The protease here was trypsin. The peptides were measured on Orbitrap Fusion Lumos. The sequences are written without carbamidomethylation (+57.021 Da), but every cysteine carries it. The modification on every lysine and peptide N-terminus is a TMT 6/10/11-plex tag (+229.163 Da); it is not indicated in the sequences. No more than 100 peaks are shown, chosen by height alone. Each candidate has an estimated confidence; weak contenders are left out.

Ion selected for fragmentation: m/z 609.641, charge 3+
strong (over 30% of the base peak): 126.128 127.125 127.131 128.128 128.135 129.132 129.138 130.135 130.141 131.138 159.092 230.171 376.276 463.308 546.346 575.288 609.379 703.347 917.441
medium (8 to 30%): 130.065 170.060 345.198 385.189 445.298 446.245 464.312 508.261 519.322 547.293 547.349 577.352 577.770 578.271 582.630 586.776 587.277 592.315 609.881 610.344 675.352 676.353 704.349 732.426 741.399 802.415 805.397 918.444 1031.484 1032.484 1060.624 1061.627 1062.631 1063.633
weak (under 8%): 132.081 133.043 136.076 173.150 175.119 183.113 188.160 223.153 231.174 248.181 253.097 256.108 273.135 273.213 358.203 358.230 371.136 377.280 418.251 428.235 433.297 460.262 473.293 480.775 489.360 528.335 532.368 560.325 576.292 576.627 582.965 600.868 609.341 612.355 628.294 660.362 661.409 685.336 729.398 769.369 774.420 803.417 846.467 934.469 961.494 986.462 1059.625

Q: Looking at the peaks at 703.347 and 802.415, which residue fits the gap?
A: Gap: 99.068 | Match: valine (V) | Residue mass: 99.068

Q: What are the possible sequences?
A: DTEQVDNWM(+15.99)SK (99%)

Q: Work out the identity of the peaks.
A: 126.128 [reporter ion]; 127.125 [reporter ion]; 127.131 [reporter ion]; 128.128 [reporter ion]; 128.135 [reporter ion]; 129.132 [reporter ion]; 129.138 [reporter ion]; 130.135 [reporter ion]; 130.141 [reporter ion]; 131.138 [reporter ion]; 159.092 [imm. W]; 223.153 [y2-18(2+)]; 230.171 [intact tag]; 231.174 [intact tag+i]; 345.198 [b1]; 376.276 [y1]; 377.280 [y1+i]; 418.251 [a2]; 428.235 [b2-18]; 445.298 [y2-18]; 446.245 [b2]; 463.308 [y2]; 464.312 [y2+i]; 546.346 [y3-64]; 547.293 [a3]; 547.349 [y3-64+i]; 575.288 [b3]; 576.292 [b3+i]; 675.352 [a4]; 676.353 [a4+i]; 685.336 [b4-18]; 703.347 [b4]; 704.349 [b4+i]; 732.426 [y4-64]; 774.420 [a5]; 802.415 [b5]; 803.417 [b5+i]; 846.467 [y5-64]; 917.441 [b6]; 918.444 [b6+i]; 961.494 [y6-64]; 1031.484 [b7]; 1032.484 [b7+i]

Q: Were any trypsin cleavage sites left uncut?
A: None.